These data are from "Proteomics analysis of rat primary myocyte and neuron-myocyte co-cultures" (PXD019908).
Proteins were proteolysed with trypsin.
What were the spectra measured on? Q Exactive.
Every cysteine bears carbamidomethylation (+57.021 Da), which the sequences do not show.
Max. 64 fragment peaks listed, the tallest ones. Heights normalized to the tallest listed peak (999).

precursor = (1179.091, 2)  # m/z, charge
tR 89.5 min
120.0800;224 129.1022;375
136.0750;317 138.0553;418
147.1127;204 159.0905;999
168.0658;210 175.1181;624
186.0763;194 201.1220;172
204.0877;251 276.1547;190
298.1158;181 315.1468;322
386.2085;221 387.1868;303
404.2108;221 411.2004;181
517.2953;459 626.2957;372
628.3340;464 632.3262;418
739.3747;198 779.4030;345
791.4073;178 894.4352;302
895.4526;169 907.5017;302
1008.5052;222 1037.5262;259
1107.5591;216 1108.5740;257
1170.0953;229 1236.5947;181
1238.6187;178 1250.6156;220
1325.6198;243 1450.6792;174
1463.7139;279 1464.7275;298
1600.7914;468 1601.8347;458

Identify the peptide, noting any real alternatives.
ELWQSIHNLEAEKFDLQEK (99%)

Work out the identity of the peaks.
120.0800 (imm. F), 129.1022 (y1-H2O+), 147.1127 (y1+), 159.0905 (imm. W), 201.1220 (internal-SI), 276.1547 (y2+), 315.1468 (internal-WQ), 386.2085 (y3-H2O+), 387.1868 (y3-NH3+), 404.2108 (y3+), 411.2004 (b3-H2O+), 517.2953 (y4+), 626.2957 (b5-H2O+), 632.3262 (y5+), 739.3747 (b6-H2O+), 779.4030 (y6+), 894.4352 (b7+), 907.5017 (y7+), 1008.5052 (b8+), 1107.5591 (y9+), 1170.0953 (parent-H2O++), 1236.5947 (y10+), 1250.6156 (b10+), 1450.6792 (b12+), 1463.7139 (y12+), 1464.7275 (y12+ M+1), 1600.7914 (y13+)

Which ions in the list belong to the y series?
y1, y2, y3, y4, y5, y6, y7, y9, y10, y12 and y13.